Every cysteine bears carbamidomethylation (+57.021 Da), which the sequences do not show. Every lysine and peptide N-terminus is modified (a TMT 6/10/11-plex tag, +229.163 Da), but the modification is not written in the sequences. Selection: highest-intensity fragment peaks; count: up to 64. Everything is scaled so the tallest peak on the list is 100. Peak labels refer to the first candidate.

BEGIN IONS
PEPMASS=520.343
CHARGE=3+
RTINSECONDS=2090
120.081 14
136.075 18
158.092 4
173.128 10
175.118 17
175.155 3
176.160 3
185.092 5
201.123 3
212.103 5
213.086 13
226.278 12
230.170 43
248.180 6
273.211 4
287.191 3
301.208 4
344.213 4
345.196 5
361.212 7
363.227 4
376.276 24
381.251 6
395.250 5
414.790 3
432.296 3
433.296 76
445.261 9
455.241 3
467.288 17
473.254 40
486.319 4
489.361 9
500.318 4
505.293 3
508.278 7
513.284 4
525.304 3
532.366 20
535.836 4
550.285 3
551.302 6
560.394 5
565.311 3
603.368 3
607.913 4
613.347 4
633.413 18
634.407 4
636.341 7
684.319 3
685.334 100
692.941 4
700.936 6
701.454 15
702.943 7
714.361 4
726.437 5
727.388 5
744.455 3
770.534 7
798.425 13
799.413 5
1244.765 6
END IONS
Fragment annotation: 230.170 tag ion | 345.196 b1 | 376.276 y1 | 395.250 b3^2+ | 489.361 y2 | 500.318 b5^2+ | 535.836 b6^2+ | 560.394 y3 | 607.913 y7^2+ | 770.534 y5
Putative peptide: DSKPIALK
Probability: 90%
Runners-up: none in contention
Modifications: only the fixed ones | Formula: C63[13C]12H130N13[15N]3O18 | Calculated monoisotopic mass: 1558.0063 Da | Explained intensity: 16% | Bond coverage: 5 of 7 | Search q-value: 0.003 | Taxon: Homo sapiens | Order not fixed by the main ion series: S2-K3, P4-I5

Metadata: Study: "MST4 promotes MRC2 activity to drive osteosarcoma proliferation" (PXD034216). Origin (species): Homo sapiens. The sample: strain: SaOS-2; material: osteosarcoma cells; tmt mix: MST4 overexpression and empty vector control, three replicates each. The enzyme used for digestion was trypsin. Setup: Orbitrap Fusion, HCD.